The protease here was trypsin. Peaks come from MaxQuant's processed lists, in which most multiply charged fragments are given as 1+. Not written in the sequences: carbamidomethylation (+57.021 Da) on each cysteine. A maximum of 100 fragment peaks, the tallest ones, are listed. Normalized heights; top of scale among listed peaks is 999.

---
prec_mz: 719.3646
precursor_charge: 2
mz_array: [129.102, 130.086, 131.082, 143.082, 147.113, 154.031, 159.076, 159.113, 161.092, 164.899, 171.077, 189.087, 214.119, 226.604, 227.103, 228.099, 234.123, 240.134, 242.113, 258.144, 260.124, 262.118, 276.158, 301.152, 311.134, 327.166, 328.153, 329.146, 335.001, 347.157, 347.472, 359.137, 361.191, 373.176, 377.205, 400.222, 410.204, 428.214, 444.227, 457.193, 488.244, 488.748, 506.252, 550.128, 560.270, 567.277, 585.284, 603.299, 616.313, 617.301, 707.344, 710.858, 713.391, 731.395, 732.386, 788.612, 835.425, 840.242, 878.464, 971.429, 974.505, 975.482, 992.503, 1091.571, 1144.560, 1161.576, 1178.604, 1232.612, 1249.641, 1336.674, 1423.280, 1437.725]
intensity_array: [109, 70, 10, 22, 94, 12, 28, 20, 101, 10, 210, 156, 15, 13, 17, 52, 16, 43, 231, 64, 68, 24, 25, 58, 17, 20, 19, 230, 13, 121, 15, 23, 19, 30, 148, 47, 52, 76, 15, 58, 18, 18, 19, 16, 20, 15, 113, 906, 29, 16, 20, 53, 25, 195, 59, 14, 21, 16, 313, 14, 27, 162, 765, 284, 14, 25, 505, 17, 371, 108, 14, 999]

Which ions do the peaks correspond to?
129.102 = y1-H2O, 130.086 = y1-NH3, 131.082 = int(SA-CO), 147.113 = y1, 159.076 = int(SA), 161.092 = a2, 171.077 = b2-H2O, 189.087 = b2, 214.119 = int(VN), 227.103 = int(PE), 234.123 = int(NF-CO), 242.113 = b3-H2O, 258.144 = y2-H2O, 260.124 = b3, 262.118 = int(NF), 276.158 = y2, 301.152 = int(SVN), 328.153 = int(PET), 329.146 = b4-H2O, 347.157 = b4, 377.205 = y3, 428.214 = b5-H2O, 457.193 = int(PETE), 488.244 = y4-H2O, 506.252 = y4, 560.270 = b6, 585.284 = y5-H2O, 603.299 = y5, 616.313 = y11-H2O 2+, 707.344 = b7, 710.858 = precursor-NH3 2+, 713.391 = y6-H2O, 731.395 = y6, 835.425 = b8, 878.464 = y7, 974.505 = y8-H2O, 975.482 = y8-NH3, 992.503 = y8, 1091.571 = y9, 1144.560 = b11-H2O, 1161.576 = y10-NH3, 1178.604 = y10, 1232.612 = y11-NH3, 1249.641 = y11, 1336.674 = y12, 1437.725 = precursor

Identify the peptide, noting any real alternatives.
TSASVNFKPETEK
Assignment confidence: 99%

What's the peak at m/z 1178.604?
m/z 1178.604 represents y10, namely the last 10 residues (SVNFKPETEK), charge 1+.

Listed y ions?
y1, y2, y3, y4, y5, y6, y7, y8, y9, y10, y11 and y12.

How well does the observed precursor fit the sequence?
The calculated m/z equals 719.3646; accordingly, the error equals -0.1 ppm.